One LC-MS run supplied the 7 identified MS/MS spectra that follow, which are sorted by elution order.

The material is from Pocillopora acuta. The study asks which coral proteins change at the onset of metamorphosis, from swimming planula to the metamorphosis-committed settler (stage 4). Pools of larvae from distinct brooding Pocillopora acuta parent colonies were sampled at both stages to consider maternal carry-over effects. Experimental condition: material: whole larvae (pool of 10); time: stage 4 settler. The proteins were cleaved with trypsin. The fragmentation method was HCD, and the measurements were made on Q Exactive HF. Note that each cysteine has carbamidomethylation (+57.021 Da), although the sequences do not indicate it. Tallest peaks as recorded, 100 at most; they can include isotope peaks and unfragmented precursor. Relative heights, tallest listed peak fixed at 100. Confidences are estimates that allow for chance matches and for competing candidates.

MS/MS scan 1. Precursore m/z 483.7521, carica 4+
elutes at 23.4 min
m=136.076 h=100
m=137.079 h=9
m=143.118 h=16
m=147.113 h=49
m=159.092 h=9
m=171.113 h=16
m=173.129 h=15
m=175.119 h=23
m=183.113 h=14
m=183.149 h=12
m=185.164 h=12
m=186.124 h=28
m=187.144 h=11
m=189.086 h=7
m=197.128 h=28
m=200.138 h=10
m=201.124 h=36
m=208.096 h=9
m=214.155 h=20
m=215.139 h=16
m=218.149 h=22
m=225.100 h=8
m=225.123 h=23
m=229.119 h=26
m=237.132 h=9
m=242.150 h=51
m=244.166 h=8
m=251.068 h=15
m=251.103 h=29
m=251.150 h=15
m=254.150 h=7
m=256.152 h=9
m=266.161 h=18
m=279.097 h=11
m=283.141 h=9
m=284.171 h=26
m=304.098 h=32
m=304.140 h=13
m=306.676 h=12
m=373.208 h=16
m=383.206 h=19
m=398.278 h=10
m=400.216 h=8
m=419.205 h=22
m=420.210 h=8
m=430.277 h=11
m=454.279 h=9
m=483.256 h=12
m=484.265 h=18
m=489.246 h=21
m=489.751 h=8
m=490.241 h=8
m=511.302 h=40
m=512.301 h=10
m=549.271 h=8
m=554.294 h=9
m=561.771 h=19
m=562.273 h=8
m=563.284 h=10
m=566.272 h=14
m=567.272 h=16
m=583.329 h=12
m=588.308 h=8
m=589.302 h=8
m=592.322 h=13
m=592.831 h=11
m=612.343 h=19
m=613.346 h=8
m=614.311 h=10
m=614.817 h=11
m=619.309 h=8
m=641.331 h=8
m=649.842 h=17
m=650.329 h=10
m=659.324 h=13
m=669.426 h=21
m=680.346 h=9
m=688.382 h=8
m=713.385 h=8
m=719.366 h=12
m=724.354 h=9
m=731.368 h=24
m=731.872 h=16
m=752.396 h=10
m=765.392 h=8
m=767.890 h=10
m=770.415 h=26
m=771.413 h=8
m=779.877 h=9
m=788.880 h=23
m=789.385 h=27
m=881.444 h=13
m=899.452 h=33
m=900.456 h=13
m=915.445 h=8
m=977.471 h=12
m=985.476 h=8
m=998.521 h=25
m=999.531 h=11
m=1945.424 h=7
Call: LQIDYN(deam)GKVEGTTGGIHK at M+1, probability 0.90
Modifications: deamidation on N6; Calculated mass: 1929.9796 Da
Identified fragments: Y immonium (136.076) | b2 (242.150) | y1 (147.113) | y5 (511.302) | y9 (899.452) | y15 2+ isotope (789.385) | y2 (284.171) | y8 (770.415) | y10 (998.521) | y14 2+ (731.368) | y15 2+ (788.880) | b2-NH3 (225.123) | a2 (214.155) | y6 (612.343) | y2-H2O (266.161) | y13 2+ (649.842) | y14 2+ isotope (731.872) | y9 isotope (900.456) | y12 2+ (592.322) | y9-H2O (881.444) | y6 2+ (306.676) | y10 isotope (999.531) | y8-H2O (752.396) | y5 isotope (512.301) | y5 2+ (256.152) | Y immonium isotope (137.079) | y15-H2O 2+ (779.877) | y4 (454.279) | y8 isotope (771.413) | y13-NH3 2+ (641.331) | int(N(deam)GKV) (400.216) | y6 isotope (613.346) | y7 (713.385) | b8-H2O (915.445)

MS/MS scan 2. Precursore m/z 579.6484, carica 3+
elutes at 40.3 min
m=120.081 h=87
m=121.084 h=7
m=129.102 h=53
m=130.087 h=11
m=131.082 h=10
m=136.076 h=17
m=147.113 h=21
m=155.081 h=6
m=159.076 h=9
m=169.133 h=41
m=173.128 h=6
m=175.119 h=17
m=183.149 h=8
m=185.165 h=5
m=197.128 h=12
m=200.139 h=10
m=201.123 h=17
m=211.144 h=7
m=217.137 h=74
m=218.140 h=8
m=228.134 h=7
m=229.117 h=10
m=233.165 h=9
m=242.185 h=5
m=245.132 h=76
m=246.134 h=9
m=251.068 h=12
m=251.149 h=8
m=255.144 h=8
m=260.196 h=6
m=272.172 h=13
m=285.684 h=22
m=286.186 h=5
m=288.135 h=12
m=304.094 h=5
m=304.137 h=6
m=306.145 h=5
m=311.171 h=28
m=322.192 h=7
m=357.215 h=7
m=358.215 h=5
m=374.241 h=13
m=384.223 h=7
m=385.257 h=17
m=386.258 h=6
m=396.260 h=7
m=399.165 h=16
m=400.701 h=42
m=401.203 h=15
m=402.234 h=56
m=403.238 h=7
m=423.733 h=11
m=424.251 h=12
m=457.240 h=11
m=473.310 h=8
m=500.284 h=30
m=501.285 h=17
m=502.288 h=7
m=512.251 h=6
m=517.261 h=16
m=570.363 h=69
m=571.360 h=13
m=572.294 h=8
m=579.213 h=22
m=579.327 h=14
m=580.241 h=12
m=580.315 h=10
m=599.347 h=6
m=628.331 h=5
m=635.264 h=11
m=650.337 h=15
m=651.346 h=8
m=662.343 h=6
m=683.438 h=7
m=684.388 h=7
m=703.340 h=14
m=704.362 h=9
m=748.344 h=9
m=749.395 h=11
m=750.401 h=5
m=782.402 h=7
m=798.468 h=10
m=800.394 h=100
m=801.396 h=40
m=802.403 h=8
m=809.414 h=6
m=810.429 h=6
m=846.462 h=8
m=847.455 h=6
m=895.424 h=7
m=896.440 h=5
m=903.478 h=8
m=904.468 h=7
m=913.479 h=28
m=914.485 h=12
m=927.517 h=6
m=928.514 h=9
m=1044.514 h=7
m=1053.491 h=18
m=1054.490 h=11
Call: GTFLKDFEDLPVNIK at M+1, probability 0.99
Modifications: none; Calculated mass: 1734.9192 Da; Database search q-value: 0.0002
Identified fragments: F immonium (120.081) | y5 (570.363) | y1-H2O (129.102) | int(PVN) (311.171) | y5 2+ (285.684) | y1 (147.113) | b9 (1053.491) | y3 (374.241) | b3-H2O (288.135) | b9 isotope (1054.490) | y1-NH3 (130.087) | a2 (131.082) | y7 (798.468) | b2 (159.076) | y8 isotope (928.514) | y4 (473.310) | y3-NH3 (357.215) | F immonium isotope (121.084) | y6 (683.438) | y8 (927.517) | b7 (809.414) | b6 (662.343) | y2 (260.196) | y5 2+ isotope (286.186) | b3 (306.145) | y2-H2O (242.185)

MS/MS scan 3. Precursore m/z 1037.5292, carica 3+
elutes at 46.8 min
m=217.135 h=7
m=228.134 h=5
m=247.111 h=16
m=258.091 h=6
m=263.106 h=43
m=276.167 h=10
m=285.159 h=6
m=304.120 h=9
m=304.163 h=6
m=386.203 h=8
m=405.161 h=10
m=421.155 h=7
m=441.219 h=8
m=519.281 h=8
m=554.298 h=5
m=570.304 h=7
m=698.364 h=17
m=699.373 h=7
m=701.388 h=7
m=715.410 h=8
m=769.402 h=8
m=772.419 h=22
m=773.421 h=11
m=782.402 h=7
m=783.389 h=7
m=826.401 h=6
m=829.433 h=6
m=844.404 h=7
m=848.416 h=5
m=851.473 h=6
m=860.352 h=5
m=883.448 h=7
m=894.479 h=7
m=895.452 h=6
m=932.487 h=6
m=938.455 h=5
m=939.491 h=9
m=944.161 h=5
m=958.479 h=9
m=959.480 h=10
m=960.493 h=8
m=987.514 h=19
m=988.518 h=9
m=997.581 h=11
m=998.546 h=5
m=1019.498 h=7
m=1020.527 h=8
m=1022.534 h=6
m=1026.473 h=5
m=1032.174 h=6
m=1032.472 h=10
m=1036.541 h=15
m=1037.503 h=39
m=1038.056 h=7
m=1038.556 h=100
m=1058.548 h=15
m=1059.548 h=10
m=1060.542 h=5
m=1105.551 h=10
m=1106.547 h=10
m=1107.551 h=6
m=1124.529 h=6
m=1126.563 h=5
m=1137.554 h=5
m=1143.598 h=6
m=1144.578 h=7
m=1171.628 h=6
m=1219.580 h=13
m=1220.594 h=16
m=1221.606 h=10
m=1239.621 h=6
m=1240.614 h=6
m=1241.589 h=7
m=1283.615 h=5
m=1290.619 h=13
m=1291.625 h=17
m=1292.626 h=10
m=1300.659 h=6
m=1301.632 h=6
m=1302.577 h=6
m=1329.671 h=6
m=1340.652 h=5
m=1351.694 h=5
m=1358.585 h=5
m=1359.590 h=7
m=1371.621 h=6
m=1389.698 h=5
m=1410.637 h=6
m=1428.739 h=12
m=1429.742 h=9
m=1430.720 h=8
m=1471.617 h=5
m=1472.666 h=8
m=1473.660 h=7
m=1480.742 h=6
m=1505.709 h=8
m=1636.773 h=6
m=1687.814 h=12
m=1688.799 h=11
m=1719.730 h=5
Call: YHGLVQPVQDTLETVGAELASQGPVSADVK at M+2, probability 0.99
Modifications: none; Calculated mass: 3107.5775 Da; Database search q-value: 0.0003
Identified fragments: y8 (772.419) | y10 (987.514) | b6 (698.364) | b11-H2O (1220.594) | y11 (1058.548) | y15 (1428.739) | y8 isotope (773.421) | b11-H2O isotope (1221.606) | y11 isotope (1059.548) | y10 isotope (988.518) | y15 isotope (1429.742) | y5 (519.281) | y7 (715.410) | b5 (570.304) | b8 (894.479) | y9-NH3 (883.448) | b14-H2O 2+ (782.402) | b6 isotope (699.373) | y12 (1171.628) | b13 (1480.742) | y13 (1300.659) | b9 (1022.534) | b10 (1137.554) | y11 2nd isotope (1060.542) | int(VGA) (228.134) | b12 (1351.694)

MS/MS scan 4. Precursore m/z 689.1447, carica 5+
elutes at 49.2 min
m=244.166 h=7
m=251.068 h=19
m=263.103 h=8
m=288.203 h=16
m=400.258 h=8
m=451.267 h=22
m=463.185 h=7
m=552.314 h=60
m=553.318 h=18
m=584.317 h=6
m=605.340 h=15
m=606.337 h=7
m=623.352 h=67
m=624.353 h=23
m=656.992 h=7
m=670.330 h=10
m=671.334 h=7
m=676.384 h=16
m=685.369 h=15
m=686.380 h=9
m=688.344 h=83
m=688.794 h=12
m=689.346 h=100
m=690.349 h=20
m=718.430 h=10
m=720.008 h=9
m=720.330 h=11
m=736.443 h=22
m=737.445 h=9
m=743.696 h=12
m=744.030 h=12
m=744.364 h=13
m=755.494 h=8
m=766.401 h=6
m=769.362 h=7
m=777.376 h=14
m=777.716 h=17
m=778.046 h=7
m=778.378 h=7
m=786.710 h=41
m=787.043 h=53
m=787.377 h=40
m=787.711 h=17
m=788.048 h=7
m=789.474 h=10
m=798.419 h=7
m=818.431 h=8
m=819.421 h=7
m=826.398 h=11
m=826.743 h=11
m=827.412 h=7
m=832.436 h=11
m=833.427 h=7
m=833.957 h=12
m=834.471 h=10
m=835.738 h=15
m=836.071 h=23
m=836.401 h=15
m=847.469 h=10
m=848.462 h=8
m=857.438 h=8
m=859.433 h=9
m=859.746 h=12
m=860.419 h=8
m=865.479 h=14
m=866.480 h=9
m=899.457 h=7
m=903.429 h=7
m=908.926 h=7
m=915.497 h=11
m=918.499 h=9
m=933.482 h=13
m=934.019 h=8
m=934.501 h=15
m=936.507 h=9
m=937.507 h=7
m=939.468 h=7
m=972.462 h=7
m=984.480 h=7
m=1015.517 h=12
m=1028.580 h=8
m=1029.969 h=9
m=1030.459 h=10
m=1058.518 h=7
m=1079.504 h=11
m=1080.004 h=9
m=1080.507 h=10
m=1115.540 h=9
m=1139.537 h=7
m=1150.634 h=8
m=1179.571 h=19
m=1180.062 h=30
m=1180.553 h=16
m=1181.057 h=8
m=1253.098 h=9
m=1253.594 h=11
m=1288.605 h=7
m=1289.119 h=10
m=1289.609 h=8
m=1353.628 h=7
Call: SLVDQNSIDKHAFFLHDFNEFAELATYIR at M+1, probability 0.90
Modifications: none; Calculated mass: 3439.6837 Da; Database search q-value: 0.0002
Identified fragments: y5 (623.352) | y4 (552.314) | b20 3+ isotope (787.043) | b20 3+ (786.710) | b20 3+ 2nd isotope (787.377) | b21 3+ isotope (836.071) | y5 isotope (624.353) | y3 (451.267) | y6 (736.443) | b20 2+ (1179.571) | y4 isotope (553.318) | b20 3+ 3rd isotope (787.711) | y2 (288.203) | y5-H2O (605.340) | b21 3+ 2nd isotope (836.401) | b21 3+ (835.738) | y7 (865.479) | b19 3+ 2nd isotope (744.364) | b19 3+ (743.696) | b19 3+ isotope (744.030) | b21 2+ isotope (1253.594) | y7-H2O (847.469) | y6-H2O (718.430) | b21 2+ (1253.098) | y8 (936.507) | y7 isotope (866.480) | y6 isotope (737.445) | y8-H2O (918.499) | int(DF) (263.103) | b8 (857.438) | y8 isotope (937.507) | b22 2+ (1288.605) | y17-NH3 2+ (1058.518) | b9 (972.462) | b17 2+ (984.480)

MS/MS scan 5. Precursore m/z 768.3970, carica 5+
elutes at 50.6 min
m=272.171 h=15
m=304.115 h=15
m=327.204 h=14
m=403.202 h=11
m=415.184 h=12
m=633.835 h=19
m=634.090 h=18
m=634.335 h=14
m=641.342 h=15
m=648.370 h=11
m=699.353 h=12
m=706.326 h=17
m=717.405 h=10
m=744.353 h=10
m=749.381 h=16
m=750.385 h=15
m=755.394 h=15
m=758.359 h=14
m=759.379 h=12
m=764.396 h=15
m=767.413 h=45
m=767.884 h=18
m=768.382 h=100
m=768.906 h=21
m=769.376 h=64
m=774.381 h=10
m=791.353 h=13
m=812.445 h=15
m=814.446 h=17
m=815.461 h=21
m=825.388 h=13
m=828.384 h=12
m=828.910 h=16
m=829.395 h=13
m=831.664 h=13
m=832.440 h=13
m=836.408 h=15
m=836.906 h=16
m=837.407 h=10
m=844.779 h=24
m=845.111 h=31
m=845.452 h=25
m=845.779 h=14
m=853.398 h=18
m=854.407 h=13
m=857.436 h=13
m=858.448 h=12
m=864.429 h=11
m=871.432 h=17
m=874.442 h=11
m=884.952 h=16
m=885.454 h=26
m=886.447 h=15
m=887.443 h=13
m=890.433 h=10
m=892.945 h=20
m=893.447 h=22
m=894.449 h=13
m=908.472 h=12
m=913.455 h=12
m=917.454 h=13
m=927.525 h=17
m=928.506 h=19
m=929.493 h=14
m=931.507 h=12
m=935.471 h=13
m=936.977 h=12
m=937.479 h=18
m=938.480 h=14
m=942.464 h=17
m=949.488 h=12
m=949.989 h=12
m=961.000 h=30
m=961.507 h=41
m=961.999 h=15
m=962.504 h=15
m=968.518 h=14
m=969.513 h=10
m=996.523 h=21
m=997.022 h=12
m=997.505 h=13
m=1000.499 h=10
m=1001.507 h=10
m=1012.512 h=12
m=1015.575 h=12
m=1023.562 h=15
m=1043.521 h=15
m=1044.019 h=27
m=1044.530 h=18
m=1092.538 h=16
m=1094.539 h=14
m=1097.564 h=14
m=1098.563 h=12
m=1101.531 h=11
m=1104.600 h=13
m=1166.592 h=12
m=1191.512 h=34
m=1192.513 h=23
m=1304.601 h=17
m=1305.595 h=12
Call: VAEDVGFDKDDIPDLSKAPNSLLDALENHLQSLEK at M+2, probability 0.90
Modifications: none; Calculated mass: 3834.9163 Da; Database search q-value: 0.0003
Identified fragments: y17 2+ isotope (961.507) | b11 (1191.512) | y23 3+ isotope (845.111) | y17 2+ (961.000) | y23 3+ 2nd isotope (845.452) | y23 3+ (844.779) | b11 isotope (1192.513) | y18 2+ (996.523) | b12 (1304.601) | y22 3+ (812.445) | y11 2+ (641.342) | p-H2O 5+ (764.396) | y13 2+ (755.394) | y9 (1097.564) | y23 3+ 3rd isotope (845.779) | y8 (968.518) | b12 isotope (1305.595) | b4 (415.184) | y9 isotope (1098.563) | y18 2+ isotope (997.022) | y6 (717.405) | y8 isotope (969.513)

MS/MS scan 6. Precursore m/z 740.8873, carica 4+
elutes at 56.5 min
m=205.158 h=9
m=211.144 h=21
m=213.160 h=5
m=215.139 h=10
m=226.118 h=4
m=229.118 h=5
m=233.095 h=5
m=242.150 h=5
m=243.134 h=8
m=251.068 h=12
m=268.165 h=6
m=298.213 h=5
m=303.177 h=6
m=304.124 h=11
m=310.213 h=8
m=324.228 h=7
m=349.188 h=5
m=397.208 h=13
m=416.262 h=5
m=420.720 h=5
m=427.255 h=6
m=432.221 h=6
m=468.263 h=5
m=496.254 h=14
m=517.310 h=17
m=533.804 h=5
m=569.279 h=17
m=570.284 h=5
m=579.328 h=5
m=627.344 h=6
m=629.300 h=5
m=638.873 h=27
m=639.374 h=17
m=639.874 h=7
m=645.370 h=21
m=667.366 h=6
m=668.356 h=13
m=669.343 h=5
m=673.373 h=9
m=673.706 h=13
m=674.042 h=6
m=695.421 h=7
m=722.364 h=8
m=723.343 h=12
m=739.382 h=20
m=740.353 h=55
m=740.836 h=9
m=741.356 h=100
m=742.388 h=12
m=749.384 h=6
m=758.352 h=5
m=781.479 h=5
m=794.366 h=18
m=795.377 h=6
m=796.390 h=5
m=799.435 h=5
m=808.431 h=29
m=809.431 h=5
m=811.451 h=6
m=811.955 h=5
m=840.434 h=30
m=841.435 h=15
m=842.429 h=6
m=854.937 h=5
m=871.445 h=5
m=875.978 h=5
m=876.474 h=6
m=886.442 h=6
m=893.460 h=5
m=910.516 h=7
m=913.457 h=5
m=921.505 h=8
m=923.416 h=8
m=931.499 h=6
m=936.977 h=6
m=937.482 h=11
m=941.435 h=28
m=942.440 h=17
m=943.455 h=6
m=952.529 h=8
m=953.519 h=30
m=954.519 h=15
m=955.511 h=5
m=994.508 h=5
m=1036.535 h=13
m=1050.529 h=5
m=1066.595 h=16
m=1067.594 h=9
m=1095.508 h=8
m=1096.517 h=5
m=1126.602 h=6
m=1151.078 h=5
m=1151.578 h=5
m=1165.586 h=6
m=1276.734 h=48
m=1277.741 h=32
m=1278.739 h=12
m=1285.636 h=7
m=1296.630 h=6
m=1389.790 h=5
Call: DSDKPPPGFPGLETMLPLLLTAVHQER at M+2, probability 0.99
Modifications: none; Calculated mass: 2957.5321 Da; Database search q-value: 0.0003
Identified fragments: y11 (1276.734) | y11 isotope (1277.741) | y7 (840.434) | y8 (953.519) | b9 (941.435) | y11 2+ (638.873) | b8 (794.366) | b9 isotope (942.440) | y11 2+ isotope (639.374) | y4 (569.279) | y9 (1066.595) | y8 isotope (954.519) | y7 isotope (841.435) | int(PPPGF) (496.254) | y18 3+ isotope (673.706) | int(PGLE) (397.208) | y5 (668.356) | y11 2nd isotope (1278.739) | y9 isotope (1067.594) | y18 3+ (673.373) | b9-H2O (923.416) | y17-NH3 2+ (952.529) | b11 (1095.508) | y6-NH3 (722.364) | int(LPL) (324.228) | y12 2+ (695.421) | y11 2+ 2nd isotope (639.874) | y18 3+ 2nd isotope (674.042) | int(PGL) (268.165) | y3 (432.221) | y14 2+ (811.451) | y15 2+ isotope (876.474) | b19-H2O 2+ (994.508) | y4 isotope (570.284) | y8-H2O 2+ (468.263) | y7 2+ (420.720) | int(PPPG) (349.188) | y14 2+ isotope (811.955) | b11 isotope (1096.517) | int(PGLETM) (629.300) | y9 2+ (533.804) | y15 2+ (875.978)

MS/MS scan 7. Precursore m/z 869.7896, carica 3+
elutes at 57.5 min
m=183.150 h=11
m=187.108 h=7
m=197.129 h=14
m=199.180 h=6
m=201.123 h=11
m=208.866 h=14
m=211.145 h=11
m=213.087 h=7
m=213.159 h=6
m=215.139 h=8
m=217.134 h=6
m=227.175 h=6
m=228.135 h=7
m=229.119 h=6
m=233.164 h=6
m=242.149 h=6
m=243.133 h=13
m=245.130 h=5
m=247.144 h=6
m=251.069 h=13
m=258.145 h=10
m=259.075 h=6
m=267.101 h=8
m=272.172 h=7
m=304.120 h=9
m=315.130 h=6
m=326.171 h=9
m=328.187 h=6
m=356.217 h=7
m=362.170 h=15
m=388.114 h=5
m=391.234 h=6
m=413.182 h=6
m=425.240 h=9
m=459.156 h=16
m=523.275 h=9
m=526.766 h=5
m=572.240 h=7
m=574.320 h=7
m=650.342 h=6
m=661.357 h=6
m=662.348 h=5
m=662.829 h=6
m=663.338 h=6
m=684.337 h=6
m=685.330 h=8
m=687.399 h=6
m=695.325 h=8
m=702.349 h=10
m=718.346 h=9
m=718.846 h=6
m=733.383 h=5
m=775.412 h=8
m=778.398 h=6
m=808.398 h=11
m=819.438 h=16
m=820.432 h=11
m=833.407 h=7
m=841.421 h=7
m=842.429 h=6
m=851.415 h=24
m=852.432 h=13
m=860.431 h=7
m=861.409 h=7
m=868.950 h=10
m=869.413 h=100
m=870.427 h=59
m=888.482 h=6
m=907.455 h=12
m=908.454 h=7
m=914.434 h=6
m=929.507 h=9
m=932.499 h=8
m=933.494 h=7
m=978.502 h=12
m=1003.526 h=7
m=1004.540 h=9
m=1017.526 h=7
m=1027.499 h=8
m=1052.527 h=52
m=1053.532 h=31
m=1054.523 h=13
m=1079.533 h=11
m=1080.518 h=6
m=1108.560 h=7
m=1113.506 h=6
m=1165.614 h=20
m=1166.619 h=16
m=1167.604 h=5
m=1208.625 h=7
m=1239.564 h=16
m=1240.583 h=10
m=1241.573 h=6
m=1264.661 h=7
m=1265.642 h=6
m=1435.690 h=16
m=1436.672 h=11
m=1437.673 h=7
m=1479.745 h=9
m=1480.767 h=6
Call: VFDVLLLELEPVCTAEQEFVQK at M+1, probability 0.99
Modifications: only the fixed ones; Calculated mass: 2605.3349 Da; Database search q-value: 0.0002
Identified fragments: y12 (1435.690) | y10 (1239.564) | b3 (362.170) | y7 (907.455) | y8 (978.502) | y9 (1079.533) | y2-NH3 (258.145) | y12 2+ (718.346) | y7 isotope (908.454) | b5 (574.320) | y6 (778.398) | y5 (650.342) | b6 (687.399) | y12 2+ isotope (718.846) | b2 (247.144)